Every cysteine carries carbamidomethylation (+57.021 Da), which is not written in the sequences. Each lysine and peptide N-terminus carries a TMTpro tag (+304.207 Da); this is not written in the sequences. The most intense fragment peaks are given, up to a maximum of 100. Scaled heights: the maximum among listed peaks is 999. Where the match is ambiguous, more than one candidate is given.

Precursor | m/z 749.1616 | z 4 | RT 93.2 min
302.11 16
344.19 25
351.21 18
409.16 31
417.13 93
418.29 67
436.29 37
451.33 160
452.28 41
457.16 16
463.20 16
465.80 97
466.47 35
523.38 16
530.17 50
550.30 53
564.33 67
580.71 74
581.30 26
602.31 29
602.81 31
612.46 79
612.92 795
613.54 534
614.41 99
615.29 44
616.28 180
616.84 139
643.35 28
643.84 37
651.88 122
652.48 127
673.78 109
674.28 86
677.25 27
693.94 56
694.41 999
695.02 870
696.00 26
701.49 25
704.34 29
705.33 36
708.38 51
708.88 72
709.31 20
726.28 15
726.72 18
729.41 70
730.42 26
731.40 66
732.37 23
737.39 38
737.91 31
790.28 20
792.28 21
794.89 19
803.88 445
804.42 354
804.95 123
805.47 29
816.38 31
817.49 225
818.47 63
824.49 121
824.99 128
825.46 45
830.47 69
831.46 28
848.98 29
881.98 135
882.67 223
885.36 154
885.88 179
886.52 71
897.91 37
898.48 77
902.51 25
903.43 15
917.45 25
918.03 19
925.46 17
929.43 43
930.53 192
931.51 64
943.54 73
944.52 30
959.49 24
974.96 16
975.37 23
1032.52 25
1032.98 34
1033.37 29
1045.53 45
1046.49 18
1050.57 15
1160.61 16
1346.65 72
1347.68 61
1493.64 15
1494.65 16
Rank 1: LNGDIIDDADFIYPGQQLHLK
ID confidence: 99%
Molecular formula: C124[13C]14H215N29[15N]4O40 | Calculated monoisotopic mass: 2992.6155 Da | Share of listed intensity explained: 44% | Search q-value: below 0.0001 | Organism: Streptomyces formicae | Order not fixed by the main ion series: L1-D4, F11-I12, P14-L18, H19-L20
Labelled peaks: y1 451.33, y3 701.49, y8^2 612.92, y9^2 694.41, y11^2 824.49, y12^2 881.98, y13^2 917.45, y15^2 1032.52, b4 704.34, b5 817.49, b6 930.53, b6^2 465.80, b7 1045.53, b9^2 616.28, b10 1346.65, b10^2 673.78, b12^2 803.88, b13^2 885.88, y1 isotope 452.28, b5 isotope 818.47, b6 isotope 931.51, b7 isotope 1046.49, b10 isotope 1347.68

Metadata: The biological material was derived from Streptomyces formicae. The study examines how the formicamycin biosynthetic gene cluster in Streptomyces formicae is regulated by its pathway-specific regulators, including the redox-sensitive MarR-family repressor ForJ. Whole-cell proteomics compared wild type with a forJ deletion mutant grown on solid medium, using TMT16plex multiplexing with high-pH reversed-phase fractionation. Conditions of this sample: material: whole-cell biomass; medium: SFM agar; time: 5 days growth. For digestion, trypsin was used. Measured on Orbitrap Eclipse (CID). Expect fragment mass errors of up to 0.5 m/z.